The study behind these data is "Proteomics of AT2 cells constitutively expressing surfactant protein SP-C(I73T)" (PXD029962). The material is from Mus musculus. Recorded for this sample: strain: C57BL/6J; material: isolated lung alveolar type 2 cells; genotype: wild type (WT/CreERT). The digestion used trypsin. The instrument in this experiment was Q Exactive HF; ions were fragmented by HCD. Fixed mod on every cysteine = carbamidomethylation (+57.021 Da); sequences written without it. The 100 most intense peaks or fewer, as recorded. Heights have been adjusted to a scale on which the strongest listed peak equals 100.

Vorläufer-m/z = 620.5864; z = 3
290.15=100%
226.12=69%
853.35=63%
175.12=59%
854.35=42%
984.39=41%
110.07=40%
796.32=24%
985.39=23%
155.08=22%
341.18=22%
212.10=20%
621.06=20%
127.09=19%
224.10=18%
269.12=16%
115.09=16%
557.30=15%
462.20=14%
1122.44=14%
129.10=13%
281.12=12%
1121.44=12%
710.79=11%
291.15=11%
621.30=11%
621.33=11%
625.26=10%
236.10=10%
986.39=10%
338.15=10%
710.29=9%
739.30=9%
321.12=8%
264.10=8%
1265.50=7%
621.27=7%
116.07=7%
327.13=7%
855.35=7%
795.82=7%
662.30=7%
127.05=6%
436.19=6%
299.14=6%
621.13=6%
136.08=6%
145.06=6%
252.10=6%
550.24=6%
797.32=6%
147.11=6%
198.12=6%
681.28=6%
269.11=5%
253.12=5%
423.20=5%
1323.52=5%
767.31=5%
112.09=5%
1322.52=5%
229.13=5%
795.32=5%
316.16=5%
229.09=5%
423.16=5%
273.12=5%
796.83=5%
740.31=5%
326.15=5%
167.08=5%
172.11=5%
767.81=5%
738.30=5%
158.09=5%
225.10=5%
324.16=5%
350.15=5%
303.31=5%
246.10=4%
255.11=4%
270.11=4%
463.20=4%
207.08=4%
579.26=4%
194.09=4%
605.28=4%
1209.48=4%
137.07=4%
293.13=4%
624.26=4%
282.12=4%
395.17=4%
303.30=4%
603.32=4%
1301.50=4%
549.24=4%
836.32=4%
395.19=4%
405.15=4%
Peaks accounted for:
y(1) +R: 175.12
y(2) +D: 290.15
y(4) +GD: 462.20
y(5) +Y: 625.26
y(7) +GN: 796.32
y(8) +G: 853.35
y(9) +M: 984.39
y(12) +GSH: 1265.50
y(13) +G: 1322.52
y(14)++ +P: 710.29
y(16)++ +GG: 767.31
y(17)++ +G: 795.82
b(4): 327.13
b(10): 739.30
b(14): 1121.44
y(1)-NH3: 158.09
y(2)-NH3: 273.12
y(8)-NH3: 836.32
b(3)-H2O: 252.10
b(6)-H2O: 423.16
a(2): 145.06
a(4): 299.14
internal GP-CO: 127.09
internal GP: 155.08
internal GPG: 212.10
internal SH: 225.10
internal GGN: 229.09
internal HM: 269.11
internal GPGG: 269.12
internal GSH: 282.12
internal PGGGPG: 423.20
internal PGGSH: 436.19
H immonium: 110.07
R-NH3 immonium: 112.09
Y immonium: 136.08
y(2) iso1: 291.15
y(4) iso1: 463.20
y(14)++ iso1: 710.79
b(10) iso1: 740.31
y(16)++ iso1: 767.81
y(7) iso1: 797.32
y(8) iso1: 854.35
y(8) iso2: 855.35
y(9) iso1: 985.39
y(9) iso2: 986.39
b(14) iso1: 1122.44
y(13) iso1: 1323.52
Proposed sequence: DGPGGGPGGSHMGGNYGDDR
ID confidence: 0.99
Mods: none
Mass error: +4.6 ppm
Explained intensity: 62%
Observed mass: 1858.737 Da
Termini: one end was not made by the enzyme